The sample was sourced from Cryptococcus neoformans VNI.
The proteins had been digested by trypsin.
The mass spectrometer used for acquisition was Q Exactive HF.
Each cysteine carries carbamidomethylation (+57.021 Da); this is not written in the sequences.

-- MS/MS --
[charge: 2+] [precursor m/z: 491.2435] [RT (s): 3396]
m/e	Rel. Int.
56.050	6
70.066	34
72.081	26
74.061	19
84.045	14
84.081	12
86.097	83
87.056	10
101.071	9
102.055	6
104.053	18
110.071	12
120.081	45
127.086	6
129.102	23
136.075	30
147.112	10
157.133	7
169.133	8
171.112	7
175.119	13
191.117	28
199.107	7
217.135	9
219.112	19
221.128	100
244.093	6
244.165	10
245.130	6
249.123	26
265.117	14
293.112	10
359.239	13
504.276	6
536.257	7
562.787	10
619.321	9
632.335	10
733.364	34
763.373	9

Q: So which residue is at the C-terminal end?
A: Arginine, R.

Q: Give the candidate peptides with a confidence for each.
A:
1. TFNEMALR [strong]

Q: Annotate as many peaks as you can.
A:
74.06: a1
84.05: imm(E-H2O)
86.10: imm(L/I)
87.06: imm(N)
102.06: imm(E)
104.05: imm(M)
120.08: imm(F)
175.12: y1
221.13: a2
244.09: int(NE)
249.12: b2
359.24: y3
619.32: y5
733.36: y6

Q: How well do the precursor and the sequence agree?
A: With a calculated m/z of 491.2448, the error comes to -2.5 ppm.

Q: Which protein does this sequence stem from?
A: Fatty acid synthase subunit beta, fungi type (CNAG_02099, J9VVH4), residues 1891 to 1898.

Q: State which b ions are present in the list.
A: b2.